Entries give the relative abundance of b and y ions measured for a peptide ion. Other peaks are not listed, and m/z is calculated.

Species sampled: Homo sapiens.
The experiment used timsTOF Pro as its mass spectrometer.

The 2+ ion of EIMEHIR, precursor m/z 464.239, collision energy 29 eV
288.203 23 y2
425.262 22 y3
554.305 52 y4
640.276 12 b5
685.345 100 y5
753.360 13 b6
798.429 14 y6

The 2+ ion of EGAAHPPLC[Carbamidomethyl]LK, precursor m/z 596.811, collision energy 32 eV
420.228 100 y3
466.204 53 b5
630.364 45 y5
727.417 82 y6
864.476 53 y7
933.425 57 b9
935.513 60 y8

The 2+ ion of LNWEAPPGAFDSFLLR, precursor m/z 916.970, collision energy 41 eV
543.256 100 b4
614.293 76 b5
635.388 98 y5
711.346 27 b6
897.483 51 y7
1025.542 44 y9
1122.594 51 y10
1219.647 88 y11
1290.684 76 y12
1419.727 46 y13

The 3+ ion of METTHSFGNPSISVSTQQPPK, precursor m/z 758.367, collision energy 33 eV
341.218 41 y3
469.277 54 y4
503.208 63 b9 2+
595.251 86 b11 2+
597.336 18 y5
600.245 17 b5
634.846 64 y12 2+
687.277 59 b6
695.309 57 b13 2+
698.383 38 y6
785.415 99 y7
793.912 37 y15 2+
834.345 48 b7
884.484 42 y8
891.367 69 b8
971.516 100 y9
1005.409 44 b9
1007.005 64 y19 2+
1084.600 68 y10
1189.494 51 b11
1302.578 38 b12
1389.610 38 b13

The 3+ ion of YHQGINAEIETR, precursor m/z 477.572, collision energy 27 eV
276.167 81 y2
405.209 96 y3
473.254 65 y8 2+
486.210 31 b4
518.293 57 y4
599.294 72 b5
718.373 71 y6
784.374 69 b7
913.416 100 b8

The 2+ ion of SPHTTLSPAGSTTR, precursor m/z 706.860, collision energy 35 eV
322.151 83 b3
423.199 57 b4
637.330 18 b6
689.358 80 y7
724.362 100 b7
776.390 51 y8
889.474 39 y9
990.521 69 y10
1228.628 34 y12

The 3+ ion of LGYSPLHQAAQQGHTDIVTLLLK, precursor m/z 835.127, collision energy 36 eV
260.197 48 y2
373.281 100 y3
421.208 28 b4
518.261 29 b5
576.853 37 y10 2+
605.364 16 y11 2+
631.345 44 b6
686.481 48 y6
768.404 37 b7
795.395 83 b15 2+
799.565 21 y7
852.908 34 b16 2+
896.462 15 b8
909.450 34 b17 2+
914.592 34 y8
937.018 66 y17 2+
967.500 20 b9
1009.508 51 b19 2+
1015.640 28 y9
1038.537 25 b10
1042.087 45 y19 2+
1066.050 29 b20 2+
1166.595 26 b11
1195.645 55 y22 2+
1209.720 25 y11
1294.654 22 b12

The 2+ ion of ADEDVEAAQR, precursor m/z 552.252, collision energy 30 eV
316.114 26 b3
374.215 32 y3
431.141 48 b4
445.252 47 y4
574.294 100 y5
673.363 52 y6
788.390 74 y7
917.432 15 y8
1032.459 38 y9

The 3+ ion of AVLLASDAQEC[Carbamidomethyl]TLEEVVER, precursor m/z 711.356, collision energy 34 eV
284.197 100 b3
403.230 60 y3
502.298 62 y4
631.341 31 y5
632.298 33 y10 2+
741.414 56 b8
760.384 78 y6
868.394 72 y15 2+
873.468 43 y7
924.936 49 y16 2+
974.515 34 y8
998.515 76 b10
1158.546 28 b11
1263.589 39 y10